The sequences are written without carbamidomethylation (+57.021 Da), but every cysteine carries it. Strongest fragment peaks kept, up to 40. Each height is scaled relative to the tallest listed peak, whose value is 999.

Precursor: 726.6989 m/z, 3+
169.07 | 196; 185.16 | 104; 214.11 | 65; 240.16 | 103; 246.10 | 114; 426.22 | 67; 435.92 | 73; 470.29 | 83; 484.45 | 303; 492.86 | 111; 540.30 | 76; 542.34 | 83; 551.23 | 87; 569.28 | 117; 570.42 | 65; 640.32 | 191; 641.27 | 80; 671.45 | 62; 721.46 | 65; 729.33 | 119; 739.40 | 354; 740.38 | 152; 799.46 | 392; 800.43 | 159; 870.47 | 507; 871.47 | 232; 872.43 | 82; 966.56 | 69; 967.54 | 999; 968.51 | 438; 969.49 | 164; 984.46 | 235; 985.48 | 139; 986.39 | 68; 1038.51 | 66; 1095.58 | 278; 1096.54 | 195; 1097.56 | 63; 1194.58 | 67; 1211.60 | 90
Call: SGSHTVAVMNVGAPAAGMNAAVR(+10) - very strong
Modifications: a heavy SILAC label on R23
Molecular formula: C83[13C]6H150N26[15N]4O29S2
Precursor error: +1.8 ppm
Share of listed intensity explained: 81%
Bond coverage: 13 of 22
Residues whose order the peaks leave open: S1-T5, M9-N10, P14-A15, A16-G17, A20-V22
Identified fragments:
185.16,y1
214.11,b3-H2O
426.22,y4
470.29,b5
484.45,y10^2+
492.86,b10^2+
540.30,y5
542.34,b11^2+
551.23,b6-H2O
569.28,b6
640.32,b7
641.27,b7 13C
671.45,y6
721.46,b8-H2O
739.40,b8
740.38,b8 13C
799.46,y8
800.43,y8 13C
870.47,y9 or b9
966.56,b10-H2O
967.54,y10
968.51,y10 13C
984.46,b10
985.48,b10 13C
1038.51,y11
1095.58,y12
1096.54,y12 13C
1211.60,b13

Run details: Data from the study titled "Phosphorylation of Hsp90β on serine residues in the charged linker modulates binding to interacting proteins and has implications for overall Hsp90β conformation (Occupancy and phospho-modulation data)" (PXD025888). The biological source of the sample is Homo sapiens. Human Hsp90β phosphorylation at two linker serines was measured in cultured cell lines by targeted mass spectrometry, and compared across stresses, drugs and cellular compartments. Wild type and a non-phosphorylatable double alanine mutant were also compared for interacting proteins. Acquisition was done on Orbitrap Fusion. The fragment scans are low resolution (about ±0.5 m/z).